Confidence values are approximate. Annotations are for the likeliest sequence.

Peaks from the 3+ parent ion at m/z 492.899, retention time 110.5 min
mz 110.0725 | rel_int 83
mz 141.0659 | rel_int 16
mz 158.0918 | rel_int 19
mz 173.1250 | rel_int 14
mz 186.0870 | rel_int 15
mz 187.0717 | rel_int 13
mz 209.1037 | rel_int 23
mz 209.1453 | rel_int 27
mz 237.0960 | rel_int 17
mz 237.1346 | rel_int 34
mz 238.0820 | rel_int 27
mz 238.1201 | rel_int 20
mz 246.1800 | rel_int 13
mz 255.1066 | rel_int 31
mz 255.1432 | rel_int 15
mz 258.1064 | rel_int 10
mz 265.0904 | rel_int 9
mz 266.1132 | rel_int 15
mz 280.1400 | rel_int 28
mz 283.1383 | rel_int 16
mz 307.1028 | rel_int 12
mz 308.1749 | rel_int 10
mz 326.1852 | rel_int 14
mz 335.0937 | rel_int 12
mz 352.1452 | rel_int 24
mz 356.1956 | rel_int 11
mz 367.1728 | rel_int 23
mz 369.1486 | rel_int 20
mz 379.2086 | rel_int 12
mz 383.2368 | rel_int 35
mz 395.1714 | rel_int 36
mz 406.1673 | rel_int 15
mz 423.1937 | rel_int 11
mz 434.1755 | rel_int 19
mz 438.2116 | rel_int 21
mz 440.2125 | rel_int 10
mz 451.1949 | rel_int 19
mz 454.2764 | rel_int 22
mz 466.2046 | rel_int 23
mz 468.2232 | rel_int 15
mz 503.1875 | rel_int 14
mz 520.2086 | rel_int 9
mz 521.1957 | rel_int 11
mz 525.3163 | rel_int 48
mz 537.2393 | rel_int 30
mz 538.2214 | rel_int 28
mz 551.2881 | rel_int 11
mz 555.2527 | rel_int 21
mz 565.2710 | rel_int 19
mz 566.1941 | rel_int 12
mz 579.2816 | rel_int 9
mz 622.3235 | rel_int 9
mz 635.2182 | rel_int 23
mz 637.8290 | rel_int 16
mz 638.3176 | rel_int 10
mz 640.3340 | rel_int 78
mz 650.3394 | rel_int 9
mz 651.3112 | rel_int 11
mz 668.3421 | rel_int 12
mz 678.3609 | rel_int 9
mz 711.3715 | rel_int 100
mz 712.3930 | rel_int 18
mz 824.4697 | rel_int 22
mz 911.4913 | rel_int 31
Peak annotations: 246.18: y(2), 383.24: y(3), 454.28: y(4), 525.32: y(5), 640.33: y(6), 711.37: y(7), 356.20: y(7) 2+, 824.47: y(8), 911.49: y(9), 186.09: b(2), 566.19: b(5), 622.32: y(6)-H2O, 255.11: b(3)-H3PO4, 369.15: b(4)-H3PO4, 468.22: b(5)-H3PO4, 555.25: b(6)-H3PO4, 635.22: b(6)-H2O, 668.34: b(7)-H3PO4, 158.09: a(2), 187.07: internal AD, 209.10: internal AH, 237.13: internal HV, 258.11: internal ADA, 280.14: internal AAH, 379.21: internal AAHV, 110.07: immonium H
Ranked matches:
1. NAS(ph)NVSLADAAHVK (confident)
PTMs: phosphorylation on S3; Formula: C58H98N19O24P; Explained intensity: 54%; Bonds covered: 9 of 13; Observed mass: 1475.675 Da; Order not shown by the fragments: N1-A2, S3-V5, V13-K14

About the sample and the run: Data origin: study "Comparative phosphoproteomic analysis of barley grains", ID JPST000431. The study asks how abscisic acid signalling through protein phosphorylation changes during after-ripening, when barley seed dormancy is lost. Phosphoproteomes of embryos from barley grains were compared. Sample conditions: organism: Hordeum vulgare; material: seed embryo; extract: phosphopeptide enrichment (HAMMOC). The digesting enzyme was trypsin. Instrument: TripleTOF 5600.